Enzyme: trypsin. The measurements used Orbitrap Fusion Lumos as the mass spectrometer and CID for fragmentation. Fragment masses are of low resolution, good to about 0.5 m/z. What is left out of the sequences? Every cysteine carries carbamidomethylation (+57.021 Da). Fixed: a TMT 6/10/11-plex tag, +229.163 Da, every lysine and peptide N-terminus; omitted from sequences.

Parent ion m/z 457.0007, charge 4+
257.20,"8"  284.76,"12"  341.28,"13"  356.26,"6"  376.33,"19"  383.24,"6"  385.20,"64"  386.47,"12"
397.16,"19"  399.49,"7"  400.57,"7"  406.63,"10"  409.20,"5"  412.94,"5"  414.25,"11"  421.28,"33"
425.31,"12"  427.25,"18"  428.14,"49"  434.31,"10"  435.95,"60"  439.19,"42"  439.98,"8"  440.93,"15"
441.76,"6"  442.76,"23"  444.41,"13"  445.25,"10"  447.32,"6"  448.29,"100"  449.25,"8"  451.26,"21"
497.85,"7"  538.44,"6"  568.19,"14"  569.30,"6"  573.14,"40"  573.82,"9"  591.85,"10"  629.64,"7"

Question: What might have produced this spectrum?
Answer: SNHISQEGVMHK
P(correct): 95%

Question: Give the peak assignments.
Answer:
257.20  y2 2+
284.76  b3 2+
341.28  b4 2+
376.33  y1
385.20  b5 2+
568.19  b3
569.30  b3 13C
573.14  y8 2+
629.64  y9 2+

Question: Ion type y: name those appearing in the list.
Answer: y1, y2, y8 and y9.

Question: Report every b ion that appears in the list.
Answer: b3, b4 and b5.